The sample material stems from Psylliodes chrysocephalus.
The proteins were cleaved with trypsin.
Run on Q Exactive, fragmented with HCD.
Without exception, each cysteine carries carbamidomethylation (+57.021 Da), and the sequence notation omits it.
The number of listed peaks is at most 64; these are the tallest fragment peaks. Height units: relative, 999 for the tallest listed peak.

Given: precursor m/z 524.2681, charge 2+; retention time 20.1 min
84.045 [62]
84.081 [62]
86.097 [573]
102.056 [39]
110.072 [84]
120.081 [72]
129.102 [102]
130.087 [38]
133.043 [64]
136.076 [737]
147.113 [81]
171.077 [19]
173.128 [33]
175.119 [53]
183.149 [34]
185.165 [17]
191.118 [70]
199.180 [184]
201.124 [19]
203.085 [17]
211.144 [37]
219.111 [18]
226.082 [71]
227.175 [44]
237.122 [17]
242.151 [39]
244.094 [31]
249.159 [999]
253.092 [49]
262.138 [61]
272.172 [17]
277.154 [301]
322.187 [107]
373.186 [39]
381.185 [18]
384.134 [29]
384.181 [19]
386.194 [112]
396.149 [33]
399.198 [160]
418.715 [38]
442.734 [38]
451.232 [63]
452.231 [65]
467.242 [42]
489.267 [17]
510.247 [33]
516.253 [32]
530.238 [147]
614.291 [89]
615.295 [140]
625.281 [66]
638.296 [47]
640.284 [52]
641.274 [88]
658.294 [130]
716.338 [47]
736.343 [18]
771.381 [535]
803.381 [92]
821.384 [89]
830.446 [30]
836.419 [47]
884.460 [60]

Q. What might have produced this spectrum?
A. YIIQMHDK
Confidence in the match: 0.99

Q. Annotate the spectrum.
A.
m/z 84.05: immonium Q-NH3
m/z 84.08: immonium K-NH3
m/z 86.10: immonium L/I
m/z 110.07: immonium H
m/z 129.10: y1-H2O+
m/z 130.09: y1-NH3+
m/z 136.08: immonium Y
m/z 147.11: y1+
m/z 199.18: int. II-CO
m/z 227.18: int. II
m/z 242.15: int. IQ
m/z 249.16: a2+
m/z 253.09: int. HD
m/z 262.14: y2+
m/z 277.15: b2+
m/z 381.19: y3-H2O+
m/z 384.13: int. MHD
m/z 386.19: y6++
m/z 399.20: y3+
m/z 442.73: y7++
m/z 510.25: int. IQMH
m/z 530.24: y4+
m/z 640.28: y5-H2O+
m/z 641.27: y5-NH3+
m/z 658.29: y5+
m/z 771.38: y6+
m/z 884.46: y7+

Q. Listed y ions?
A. y1, y2, y3, y4, y5, y6 and y7.

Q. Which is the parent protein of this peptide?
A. non-specific serine/threonine protein kinase (PSYICH_LOCUS4557, A0A9P0CR31), residues 3688 to 3695.

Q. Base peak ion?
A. m/z 249.159 is a2+: the first 2 residues (YI), charge 1+, minus CO.

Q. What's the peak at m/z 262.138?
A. m/z 262.138: y2+, the last 2 residues (DK), charge 1+.